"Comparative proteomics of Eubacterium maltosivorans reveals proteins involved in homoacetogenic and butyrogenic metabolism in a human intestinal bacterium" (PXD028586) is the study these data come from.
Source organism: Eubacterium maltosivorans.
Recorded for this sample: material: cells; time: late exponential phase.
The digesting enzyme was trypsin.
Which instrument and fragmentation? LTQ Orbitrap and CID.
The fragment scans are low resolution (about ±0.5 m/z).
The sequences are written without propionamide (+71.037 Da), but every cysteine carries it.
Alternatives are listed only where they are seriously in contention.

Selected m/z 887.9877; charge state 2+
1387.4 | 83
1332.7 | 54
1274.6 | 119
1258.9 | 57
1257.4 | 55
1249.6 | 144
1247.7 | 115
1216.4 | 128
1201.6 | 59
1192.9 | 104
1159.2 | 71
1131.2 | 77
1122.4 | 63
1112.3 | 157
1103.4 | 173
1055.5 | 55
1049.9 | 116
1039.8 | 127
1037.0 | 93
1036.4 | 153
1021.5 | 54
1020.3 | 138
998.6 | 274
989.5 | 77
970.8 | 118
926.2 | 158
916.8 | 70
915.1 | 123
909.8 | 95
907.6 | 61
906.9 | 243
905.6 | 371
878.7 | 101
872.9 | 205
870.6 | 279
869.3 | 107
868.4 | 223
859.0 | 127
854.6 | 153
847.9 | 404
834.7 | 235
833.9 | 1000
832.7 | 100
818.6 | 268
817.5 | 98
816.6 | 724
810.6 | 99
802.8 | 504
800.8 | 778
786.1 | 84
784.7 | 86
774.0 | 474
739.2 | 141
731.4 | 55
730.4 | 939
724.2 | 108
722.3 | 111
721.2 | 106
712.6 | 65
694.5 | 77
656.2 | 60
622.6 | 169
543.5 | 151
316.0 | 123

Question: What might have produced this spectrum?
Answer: DISPLNVYSVADILQK (confidence 99%)

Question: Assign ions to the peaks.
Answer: b3 (316.0) | b7-H2O (721.2) | b7-NH3 (722.3) | y13²⁺ (730.4) | b7 (739.2) | y14²⁺ (774.0) | prec-H2O²⁺ (878.7) | b9 (989.5) | y9 (1036.4) | y11 (1249.6) | b12-NH3 (1257.4) | b12 (1274.6) | b13 (1387.4)

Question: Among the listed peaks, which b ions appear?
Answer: b3, b7, b9, b12 and b13.

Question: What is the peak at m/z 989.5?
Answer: The ion b9 accounts for m/z 989.5: the first 9 residues (DISPLNVYS), charge 1+.

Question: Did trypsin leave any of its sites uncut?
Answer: The peptide contains none.

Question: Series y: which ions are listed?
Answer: y9, y11, y13 and y14.